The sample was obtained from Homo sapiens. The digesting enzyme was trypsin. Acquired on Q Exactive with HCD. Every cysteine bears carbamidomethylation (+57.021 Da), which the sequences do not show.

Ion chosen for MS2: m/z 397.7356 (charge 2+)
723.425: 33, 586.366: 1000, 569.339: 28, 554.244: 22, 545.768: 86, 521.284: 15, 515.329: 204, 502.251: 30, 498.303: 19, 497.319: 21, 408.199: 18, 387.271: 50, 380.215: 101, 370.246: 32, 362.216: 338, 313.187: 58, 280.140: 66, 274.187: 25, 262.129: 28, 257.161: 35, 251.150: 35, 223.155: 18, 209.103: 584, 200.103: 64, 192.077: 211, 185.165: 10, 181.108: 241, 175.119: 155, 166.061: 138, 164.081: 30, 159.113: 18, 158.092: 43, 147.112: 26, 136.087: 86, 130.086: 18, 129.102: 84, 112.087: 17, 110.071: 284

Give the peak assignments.
110.071: imm. H; 112.087: imm. R-NH3; 158.092: y1-NH3+; 175.119: y1+; 181.108: a2+; 200.103: int(AQ); 209.103: b2+; 257.161: y2-NH3+; 262.129: b3-H2O+; 274.187: y2+; 280.140: b3+; 313.187: int(AQL); 362.216: y6++; 370.246: y3-NH3+; 387.271: y3+; 408.199: b4+; 497.319: y4-H2O+; 498.303: y4-NH3+; 515.329: y4+; 521.284: b5+; 569.339: y5-NH3+; 586.366: y5+; 723.425: y6+

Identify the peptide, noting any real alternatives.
{"AHAQLVR": "99%"}

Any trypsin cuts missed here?
It has none.

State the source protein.
Guanine nucleotide-binding protein G(q) subunit alpha (GNAQ, P50148), residues 108 to 114.